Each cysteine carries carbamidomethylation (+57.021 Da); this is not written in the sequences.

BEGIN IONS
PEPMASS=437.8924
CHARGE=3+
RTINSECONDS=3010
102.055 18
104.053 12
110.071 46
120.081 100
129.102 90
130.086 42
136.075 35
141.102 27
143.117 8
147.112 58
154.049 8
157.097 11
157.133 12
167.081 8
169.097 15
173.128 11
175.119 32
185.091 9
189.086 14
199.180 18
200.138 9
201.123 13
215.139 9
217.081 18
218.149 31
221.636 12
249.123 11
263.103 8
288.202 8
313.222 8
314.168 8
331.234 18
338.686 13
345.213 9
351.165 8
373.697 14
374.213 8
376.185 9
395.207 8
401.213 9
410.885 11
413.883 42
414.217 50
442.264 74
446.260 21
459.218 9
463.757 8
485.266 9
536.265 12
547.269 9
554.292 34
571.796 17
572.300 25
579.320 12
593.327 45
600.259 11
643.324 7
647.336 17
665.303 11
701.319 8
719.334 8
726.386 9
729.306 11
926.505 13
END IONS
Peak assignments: {"y1+ +K": 147.112, "y2+ +A": 218.149, "y3+ +I": 331.234, "y4+ +D": 446.260, "y5+ +F": 593.327, "b3+ +KLA": 313.222, "b5+ +N[+0.9840]G": 485.266, "b6+ +S": 572.300, "b7+ +M[+15.9949]": 719.334, "y1-H2O+": 129.102, "y1-NH3+": 130.086, "y2-H2O+": 200.138, "y2-NH3+": 201.123, "b6-H2O+": 554.292, "b7-H2O+": 701.319, "b7-H2O++": 351.165, "FDI internal": 376.185, "immonium M": 104.053, "immonium F": 120.081}
Rank 1: KLAN[+0.9840]GSM[+15.9949]FDIAK
Confidence: 95%
Mass error: +1.0 ppm
Explained intensity: 43%
Backbone bonds with an ion: 8 of 11
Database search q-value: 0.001
Observed mass: 1310.655 Da

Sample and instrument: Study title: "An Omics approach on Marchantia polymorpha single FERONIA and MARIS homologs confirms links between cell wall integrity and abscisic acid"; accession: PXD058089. The specimen is from Marchantia polymorpha. Experimental condition: run type: fraction series; material: thallus with rhizoids; pooled conditions: Tak-1, Tak-2, Mpfer-1, Mpmri-1; extract: strong cation exchange fractionation; fraction: SCX fraction 8. Proteins were digested with trypsin. Peptides were fragmented with HCD and the spectra were recorded on Q Exactive Plus.